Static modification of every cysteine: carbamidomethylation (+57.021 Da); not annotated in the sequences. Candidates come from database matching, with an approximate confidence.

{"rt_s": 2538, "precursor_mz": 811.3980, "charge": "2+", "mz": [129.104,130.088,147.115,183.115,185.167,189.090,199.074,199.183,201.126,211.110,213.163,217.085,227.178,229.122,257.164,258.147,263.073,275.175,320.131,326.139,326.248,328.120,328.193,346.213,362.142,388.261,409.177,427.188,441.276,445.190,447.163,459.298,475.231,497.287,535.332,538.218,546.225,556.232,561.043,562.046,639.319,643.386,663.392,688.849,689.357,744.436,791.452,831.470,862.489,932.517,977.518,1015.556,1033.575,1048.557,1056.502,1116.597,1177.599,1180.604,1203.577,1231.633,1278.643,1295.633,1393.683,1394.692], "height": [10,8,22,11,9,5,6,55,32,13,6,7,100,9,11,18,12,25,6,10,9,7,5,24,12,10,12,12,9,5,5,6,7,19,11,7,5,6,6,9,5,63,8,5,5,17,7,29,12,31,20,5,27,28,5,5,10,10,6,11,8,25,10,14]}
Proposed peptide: EVDTEADAQQFIQK - very strong, 99%
PTMs: none
Formula: C69H108N18O27
Theoretical neutral mass: 1620.7631 Da
Error: +11.3 ppm
Share of listed intensity explained: 34%
Bond coverage: 12 of 13
Protein match: YigZ family protein (RAK27_08940, A0AAW9K1X8)
Location: 31-44
Measured neutral mass: 1620.781 Da
Order not shown by the fragments: E1-V2
Assigned peaks: 129.104 (y1-H2O), 130.088 (y1-NH3), 147.115 (y1), 201.126 (a2), 211.110 (b2-H2O), 229.122 (b2), 257.164 (y2-H2O), 258.147 (y2-NH3), 275.175 (y2), 326.139 (b3-H2O), 388.261 (y3), 427.188 (b4-H2O), 535.332 (y4), 556.232 (b5-H2O), 663.392 (y5), 791.452 (y6), 862.489 (y7), 977.518 (y8), 1048.557 (y9), 1177.599 (y10), 1278.643 (y11), 1393.683 (y12), 1394.692 (y12 isotope)
Probable co-eluting peptide: ILVDM(+15.99)TTSTPSLAQK, charge 2, m/z 810.94; its peaks: 227.178 (b2), 326.248 (b3), 346.213 (y3), 441.276 (b4), 459.298 (y4), 643.386 (y6), 744.436 (y7), 831.470 (y8), 932.517 (y9), 1180.604 (y11), 1295.633 (y12)

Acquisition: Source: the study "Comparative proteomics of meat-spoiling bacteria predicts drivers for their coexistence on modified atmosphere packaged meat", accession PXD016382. Conditions of this sample: material: bacterial cells; medium: meat simulation medium; time: exponential growth phase. Protease used: trypsin. MS2 spectra: HCD, acquired on Q Exactive HF-X.